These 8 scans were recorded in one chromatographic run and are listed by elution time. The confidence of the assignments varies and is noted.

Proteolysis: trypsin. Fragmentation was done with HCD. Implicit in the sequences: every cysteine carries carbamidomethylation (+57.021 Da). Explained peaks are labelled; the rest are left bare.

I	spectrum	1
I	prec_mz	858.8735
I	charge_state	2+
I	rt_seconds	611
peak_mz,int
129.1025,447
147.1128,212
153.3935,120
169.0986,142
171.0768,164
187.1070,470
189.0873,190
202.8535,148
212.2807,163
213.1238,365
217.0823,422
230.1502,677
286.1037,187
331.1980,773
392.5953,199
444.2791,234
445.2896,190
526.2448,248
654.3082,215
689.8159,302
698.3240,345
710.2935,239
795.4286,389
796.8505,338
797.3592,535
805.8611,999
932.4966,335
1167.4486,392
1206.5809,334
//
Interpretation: none found
Neutral mass: 1715.732 Da

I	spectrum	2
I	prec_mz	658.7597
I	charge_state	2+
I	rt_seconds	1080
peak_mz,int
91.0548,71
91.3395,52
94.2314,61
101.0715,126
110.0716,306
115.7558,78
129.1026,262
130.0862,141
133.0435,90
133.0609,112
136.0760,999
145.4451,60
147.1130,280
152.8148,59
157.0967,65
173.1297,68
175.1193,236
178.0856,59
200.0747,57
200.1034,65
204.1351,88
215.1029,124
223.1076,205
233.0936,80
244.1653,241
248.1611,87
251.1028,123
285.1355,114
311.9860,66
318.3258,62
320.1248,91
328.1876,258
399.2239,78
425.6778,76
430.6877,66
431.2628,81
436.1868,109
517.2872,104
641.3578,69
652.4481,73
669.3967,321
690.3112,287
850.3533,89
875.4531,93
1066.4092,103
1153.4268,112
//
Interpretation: unassigned
Neutral mass: 1315.505 Da

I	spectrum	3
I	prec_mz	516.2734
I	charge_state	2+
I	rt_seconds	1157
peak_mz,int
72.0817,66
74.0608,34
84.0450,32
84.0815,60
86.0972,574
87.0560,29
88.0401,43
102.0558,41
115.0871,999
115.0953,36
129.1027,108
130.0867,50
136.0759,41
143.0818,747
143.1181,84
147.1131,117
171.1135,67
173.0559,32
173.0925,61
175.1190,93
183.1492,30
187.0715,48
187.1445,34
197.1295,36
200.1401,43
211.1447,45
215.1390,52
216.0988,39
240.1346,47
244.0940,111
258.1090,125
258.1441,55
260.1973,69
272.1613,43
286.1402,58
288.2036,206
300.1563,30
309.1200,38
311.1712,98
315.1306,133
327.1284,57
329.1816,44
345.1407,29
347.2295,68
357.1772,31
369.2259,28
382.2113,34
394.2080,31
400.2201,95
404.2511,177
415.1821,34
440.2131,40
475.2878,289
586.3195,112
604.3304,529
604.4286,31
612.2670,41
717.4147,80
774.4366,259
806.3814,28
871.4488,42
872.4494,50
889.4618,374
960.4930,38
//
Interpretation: no peptide assigned
Neutral mass: 1030.532 Da

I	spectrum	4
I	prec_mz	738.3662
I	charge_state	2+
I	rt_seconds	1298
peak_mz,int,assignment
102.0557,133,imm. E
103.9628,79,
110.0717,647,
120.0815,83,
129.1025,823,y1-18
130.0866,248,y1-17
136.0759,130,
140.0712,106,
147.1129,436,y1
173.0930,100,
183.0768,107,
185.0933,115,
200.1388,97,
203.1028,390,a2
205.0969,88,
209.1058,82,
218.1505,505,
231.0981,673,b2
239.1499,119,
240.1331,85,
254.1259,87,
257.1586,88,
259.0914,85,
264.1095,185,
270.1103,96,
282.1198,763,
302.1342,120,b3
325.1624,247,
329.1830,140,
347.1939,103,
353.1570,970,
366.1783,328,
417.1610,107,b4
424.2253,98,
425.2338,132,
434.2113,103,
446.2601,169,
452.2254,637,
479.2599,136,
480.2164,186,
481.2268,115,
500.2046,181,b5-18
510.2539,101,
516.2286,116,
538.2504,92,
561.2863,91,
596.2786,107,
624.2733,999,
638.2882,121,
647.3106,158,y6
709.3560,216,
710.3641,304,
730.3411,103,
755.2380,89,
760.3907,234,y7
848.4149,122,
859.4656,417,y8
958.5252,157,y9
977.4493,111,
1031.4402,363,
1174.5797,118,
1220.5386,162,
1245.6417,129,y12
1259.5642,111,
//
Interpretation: TEADTVVLNNNGTK [90%]
Monoisotopic mass: 1474.7264 Da
Mass error: -5.8 ppm
Cleavages seen: 8 of 13
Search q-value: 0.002
Neutral mass: 1474.718 Da

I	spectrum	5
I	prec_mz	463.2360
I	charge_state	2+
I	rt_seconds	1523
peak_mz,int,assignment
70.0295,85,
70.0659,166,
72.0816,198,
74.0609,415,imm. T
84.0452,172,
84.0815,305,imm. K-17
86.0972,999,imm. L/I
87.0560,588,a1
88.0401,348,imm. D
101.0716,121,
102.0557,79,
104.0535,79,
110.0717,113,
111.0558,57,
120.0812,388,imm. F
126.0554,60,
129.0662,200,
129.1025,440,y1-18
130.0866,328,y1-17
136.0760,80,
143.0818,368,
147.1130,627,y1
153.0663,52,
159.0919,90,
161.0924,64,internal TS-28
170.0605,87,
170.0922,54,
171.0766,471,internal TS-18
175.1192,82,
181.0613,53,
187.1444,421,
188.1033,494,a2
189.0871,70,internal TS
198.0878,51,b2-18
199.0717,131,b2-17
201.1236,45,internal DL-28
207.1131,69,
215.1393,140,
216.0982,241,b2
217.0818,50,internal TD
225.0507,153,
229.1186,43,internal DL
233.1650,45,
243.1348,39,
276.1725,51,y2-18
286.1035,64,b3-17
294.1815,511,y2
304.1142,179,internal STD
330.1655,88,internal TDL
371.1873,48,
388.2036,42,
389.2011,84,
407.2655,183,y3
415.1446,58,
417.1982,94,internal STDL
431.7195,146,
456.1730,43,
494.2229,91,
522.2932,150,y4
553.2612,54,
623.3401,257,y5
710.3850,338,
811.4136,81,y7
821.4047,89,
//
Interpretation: NTSTDLFK [95%]
Monoisotopic mass: 924.4553 Da
Mass error: +2.4 ppm
Cleavages seen: 7 of 7
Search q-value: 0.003
Neutral mass: 924.457 Da

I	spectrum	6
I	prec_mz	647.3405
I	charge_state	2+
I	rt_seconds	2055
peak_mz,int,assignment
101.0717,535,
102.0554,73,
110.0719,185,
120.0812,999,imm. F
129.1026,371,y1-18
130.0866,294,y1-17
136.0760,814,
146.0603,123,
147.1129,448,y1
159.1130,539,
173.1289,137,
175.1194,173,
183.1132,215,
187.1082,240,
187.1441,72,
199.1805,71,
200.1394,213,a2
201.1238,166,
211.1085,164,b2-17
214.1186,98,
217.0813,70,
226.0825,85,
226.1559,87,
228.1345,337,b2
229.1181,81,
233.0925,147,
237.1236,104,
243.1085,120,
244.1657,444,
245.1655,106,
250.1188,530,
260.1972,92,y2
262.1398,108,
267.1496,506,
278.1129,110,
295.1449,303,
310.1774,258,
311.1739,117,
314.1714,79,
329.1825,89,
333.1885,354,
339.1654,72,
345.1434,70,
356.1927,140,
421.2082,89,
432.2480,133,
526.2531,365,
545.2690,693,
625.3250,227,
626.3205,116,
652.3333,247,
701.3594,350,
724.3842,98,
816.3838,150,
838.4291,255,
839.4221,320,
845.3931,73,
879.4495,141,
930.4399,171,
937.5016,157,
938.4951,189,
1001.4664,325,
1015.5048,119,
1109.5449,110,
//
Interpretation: INSDSSFSVPIK [30%]
Neutral mass: 1292.666 Da

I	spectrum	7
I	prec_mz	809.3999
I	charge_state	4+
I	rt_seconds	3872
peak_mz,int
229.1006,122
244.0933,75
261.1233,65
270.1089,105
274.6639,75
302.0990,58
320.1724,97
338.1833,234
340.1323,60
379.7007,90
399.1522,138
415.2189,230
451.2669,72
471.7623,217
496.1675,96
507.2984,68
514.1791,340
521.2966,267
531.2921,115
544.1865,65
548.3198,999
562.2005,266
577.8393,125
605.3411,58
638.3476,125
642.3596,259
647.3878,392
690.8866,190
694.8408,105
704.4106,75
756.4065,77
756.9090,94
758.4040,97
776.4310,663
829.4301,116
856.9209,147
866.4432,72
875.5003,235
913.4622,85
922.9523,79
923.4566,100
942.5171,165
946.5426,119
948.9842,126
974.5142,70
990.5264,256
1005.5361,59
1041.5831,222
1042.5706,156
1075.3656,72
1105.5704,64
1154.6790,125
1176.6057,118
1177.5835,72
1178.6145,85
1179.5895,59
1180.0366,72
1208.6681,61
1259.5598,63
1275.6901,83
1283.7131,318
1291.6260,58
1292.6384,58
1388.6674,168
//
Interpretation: unassigned
Neutral mass: 3233.570 Da

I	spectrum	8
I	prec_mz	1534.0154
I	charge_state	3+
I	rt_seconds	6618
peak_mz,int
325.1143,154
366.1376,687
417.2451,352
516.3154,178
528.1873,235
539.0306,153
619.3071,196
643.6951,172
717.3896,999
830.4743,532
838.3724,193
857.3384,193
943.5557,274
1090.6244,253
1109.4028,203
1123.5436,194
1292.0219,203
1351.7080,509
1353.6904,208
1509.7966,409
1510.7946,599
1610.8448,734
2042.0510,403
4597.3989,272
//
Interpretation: none found
Neutral mass: 4599.024 Da